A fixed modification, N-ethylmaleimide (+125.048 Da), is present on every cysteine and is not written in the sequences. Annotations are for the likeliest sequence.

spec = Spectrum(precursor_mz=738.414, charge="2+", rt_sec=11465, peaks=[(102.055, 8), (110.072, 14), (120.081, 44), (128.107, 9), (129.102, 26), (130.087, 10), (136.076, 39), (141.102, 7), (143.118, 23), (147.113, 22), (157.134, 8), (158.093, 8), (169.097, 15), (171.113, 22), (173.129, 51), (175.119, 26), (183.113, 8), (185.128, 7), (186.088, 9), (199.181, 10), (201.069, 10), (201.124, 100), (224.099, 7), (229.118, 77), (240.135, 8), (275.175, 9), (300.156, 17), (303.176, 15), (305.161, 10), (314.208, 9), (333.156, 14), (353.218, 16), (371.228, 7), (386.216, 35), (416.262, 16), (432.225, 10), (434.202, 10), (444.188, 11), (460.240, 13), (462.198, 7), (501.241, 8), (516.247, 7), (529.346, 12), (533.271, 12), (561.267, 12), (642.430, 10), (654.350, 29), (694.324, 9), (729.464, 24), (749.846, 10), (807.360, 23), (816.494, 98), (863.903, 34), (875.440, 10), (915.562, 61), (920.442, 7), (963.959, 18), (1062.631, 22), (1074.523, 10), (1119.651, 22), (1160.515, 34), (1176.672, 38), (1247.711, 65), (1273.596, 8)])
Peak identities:
y1 +R 175.119
y2 +Q 303.176
y3 +L 416.262
y4 +L 529.346
y5 +L 642.430
y6 +S 729.464
y7 +S 816.494
y8 +V 915.562
y9 +F 1062.631
y10 +G 1119.651
y11 +G 1176.672
y12 +A 1247.711
b2 +VE 229.118
b3 +A 300.156
b6 +GGF 561.267
y1-NH3 158.093
a2 201.124
a6 533.271
int. AGG 186.088
int. AGGF 333.156
imm. E 102.055
imm. F 120.081
Sequence: VEAGGFVSSLLLQR (99%)
Modifications: none
Molecular formula: C66H110N18O20
Theoretical neutral mass: 1474.8144 Da
Intensity explained: 53%
Backbone bonds with an ion: 12 of 13
Probably mixed in: SLIGCFNLDPNR, 2+, precursor 737.36. Ions: b3 314.208, b4 371.228, y3 386.216, y4 501.241, y7 875.440, y9 1160.515, y10 1273.596

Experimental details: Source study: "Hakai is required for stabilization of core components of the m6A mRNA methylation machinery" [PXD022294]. Sample organism: Drosophila melanogaster. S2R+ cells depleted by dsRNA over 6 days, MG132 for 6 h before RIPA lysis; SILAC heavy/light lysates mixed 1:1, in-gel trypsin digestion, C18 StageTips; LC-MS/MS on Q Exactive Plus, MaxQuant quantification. Recorded for this sample: strain: S2R+; material: cells; genotype: control knockdown (lacZ dsRNA). The digestion used trypsin. The spectra come from Q Exactive Plus, and fragmentation was by HCD.